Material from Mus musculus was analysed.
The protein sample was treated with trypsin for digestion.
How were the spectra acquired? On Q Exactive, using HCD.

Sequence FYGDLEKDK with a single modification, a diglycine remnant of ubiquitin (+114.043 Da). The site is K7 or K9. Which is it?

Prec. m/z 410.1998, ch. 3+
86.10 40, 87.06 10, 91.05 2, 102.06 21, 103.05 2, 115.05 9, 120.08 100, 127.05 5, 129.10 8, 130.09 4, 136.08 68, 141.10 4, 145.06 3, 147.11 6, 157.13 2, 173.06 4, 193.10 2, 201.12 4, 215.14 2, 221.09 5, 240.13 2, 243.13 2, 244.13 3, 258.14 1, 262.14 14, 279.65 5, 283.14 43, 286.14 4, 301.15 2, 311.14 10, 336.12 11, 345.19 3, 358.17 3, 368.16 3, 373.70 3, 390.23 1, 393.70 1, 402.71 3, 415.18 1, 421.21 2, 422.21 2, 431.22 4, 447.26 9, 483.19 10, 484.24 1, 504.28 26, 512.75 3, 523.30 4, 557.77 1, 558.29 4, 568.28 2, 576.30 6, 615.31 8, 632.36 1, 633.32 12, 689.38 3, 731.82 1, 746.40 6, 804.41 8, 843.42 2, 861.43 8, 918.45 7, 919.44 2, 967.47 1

For y1 at 147.11 and y2 at 262.14, K7 gives a match and placement on K9 gives none. FYGDLEK(+114.04)DK, with K7 as the site.

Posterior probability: 99%
Ion assignments: [(120.08, "imm F"), (136.08, "imm Y"), (283.14, "a2"), (86.10, "imm L/I"), (504.28, "y3"), (102.06, "imm E"), (262.14, "y2"), (633.32, "y4"), (336.12, "internal-YGD"), (483.19, "b4"), (311.14, "b2"), (129.10, "y1-H2O"), (615.31, "y4-H2O"), (861.43, "y6"), (918.45, "y7"), (746.40, "y5"), (147.11, "y1"), (221.09, "internal-YG"), (286.14, "internal-GDL"), (173.06, "internal-GD"), (431.22, "y6++"), (130.09, "y1-NH3"), (145.06, "internal-GD-CO"), (368.16, "b3"), (358.17, "internal-K(+114.04)D"), (373.70, "y5++"), (244.13, "y2-H2O"), (243.13, "internal-LE"), (422.21, "y6-H2O++"), (193.10, "internal-YG-CO"), (215.14, "internal-LE-CO"), (843.42, "y6-H2O"), (415.18, "internal-GDLE")]